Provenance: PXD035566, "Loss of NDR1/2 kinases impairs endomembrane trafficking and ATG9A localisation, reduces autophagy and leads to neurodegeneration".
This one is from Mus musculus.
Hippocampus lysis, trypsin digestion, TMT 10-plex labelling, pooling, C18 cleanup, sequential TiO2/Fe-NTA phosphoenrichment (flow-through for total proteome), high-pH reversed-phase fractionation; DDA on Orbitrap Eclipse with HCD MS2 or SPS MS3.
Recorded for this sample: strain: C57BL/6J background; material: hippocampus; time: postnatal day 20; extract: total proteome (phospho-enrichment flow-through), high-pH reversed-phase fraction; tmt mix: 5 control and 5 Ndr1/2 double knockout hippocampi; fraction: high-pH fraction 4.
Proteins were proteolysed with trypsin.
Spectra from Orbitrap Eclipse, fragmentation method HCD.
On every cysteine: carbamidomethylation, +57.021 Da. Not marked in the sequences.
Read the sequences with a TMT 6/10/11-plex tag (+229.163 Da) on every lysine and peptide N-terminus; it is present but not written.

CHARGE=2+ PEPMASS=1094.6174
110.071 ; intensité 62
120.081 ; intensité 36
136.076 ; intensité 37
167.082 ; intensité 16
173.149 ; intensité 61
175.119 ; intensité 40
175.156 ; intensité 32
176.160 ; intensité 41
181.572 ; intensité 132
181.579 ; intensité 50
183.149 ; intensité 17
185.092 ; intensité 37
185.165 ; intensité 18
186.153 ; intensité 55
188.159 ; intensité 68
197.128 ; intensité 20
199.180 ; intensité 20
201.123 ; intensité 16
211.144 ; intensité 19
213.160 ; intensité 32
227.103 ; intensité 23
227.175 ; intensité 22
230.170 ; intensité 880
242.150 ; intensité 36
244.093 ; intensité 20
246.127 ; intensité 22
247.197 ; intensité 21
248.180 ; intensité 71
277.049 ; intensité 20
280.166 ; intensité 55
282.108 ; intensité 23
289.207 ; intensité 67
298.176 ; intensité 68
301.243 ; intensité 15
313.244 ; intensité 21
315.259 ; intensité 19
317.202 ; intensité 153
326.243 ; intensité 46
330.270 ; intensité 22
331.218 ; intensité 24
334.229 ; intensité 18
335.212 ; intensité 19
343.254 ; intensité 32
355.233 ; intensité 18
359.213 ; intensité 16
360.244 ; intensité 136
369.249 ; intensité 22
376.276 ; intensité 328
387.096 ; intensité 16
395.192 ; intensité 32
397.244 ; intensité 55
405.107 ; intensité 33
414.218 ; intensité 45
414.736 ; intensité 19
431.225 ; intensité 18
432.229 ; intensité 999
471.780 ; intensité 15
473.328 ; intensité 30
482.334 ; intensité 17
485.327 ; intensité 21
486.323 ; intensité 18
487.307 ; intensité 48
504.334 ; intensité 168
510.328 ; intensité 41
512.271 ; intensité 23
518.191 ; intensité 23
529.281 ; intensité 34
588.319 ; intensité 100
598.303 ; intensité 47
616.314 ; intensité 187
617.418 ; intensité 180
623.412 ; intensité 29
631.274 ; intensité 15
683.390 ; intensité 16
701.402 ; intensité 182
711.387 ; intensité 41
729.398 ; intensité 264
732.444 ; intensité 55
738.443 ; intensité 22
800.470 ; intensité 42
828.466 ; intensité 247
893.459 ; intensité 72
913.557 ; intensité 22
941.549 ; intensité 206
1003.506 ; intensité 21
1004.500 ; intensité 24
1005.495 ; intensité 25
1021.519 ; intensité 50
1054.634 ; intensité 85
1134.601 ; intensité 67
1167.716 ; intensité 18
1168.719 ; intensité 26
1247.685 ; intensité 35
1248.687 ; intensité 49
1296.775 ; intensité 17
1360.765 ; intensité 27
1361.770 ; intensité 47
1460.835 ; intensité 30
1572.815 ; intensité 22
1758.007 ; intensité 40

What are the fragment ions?
376.28 y1 | 504.33 y2 | 617.42 y3 | 732.44 y4 | 1021.52 y6 | 1134.60 y7 | 1247.69 y8 | 1360.77 y9 | 317.20 b1 | 432.23 b2 | 529.28 b3 | 616.31 b4 | 729.40 b5 | 828.47 b6 | 941.55 b7 | 1054.63 b8 | 1167.72 b9 | 486.32 y2-H2O | 487.31 y2-NH3 | 1003.51 y6-H2O | 1004.50 y6-NH3 | 414.22 b2-H2O | 598.30 b4-H2O | 711.39 b5-H2O | 289.21 a1 | 588.32 a4 | 701.40 a5 | 800.47 a6 | 913.56 a7 | 167.08 internal PS-H2O | 185.09 internal PS | 185.17 internal IV-CO | 199.18 internal LL-CO | 201.12 internal SI | 213.16 internal IV | 227.18 internal LL | 242.15 internal IQ | 280.17 internal PSI-H2O | 298.18 internal PSI | 326.24 internal IVL | 397.24 internal PSIV | 405.11 internal Q[+0.9840]CD | 510.33 internal PSIVL | 518.19 internal LQ[+0.9840]CD | 623.41 internal PSIVLL | 230.17 tag ion | 1005.50 y6-NH3 iso1 | 1168.72 b9 iso1 | 1248.69 y8 iso1

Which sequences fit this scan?
SDPSIVLLLQ[+0.9840]CDIQK [firm, 98%]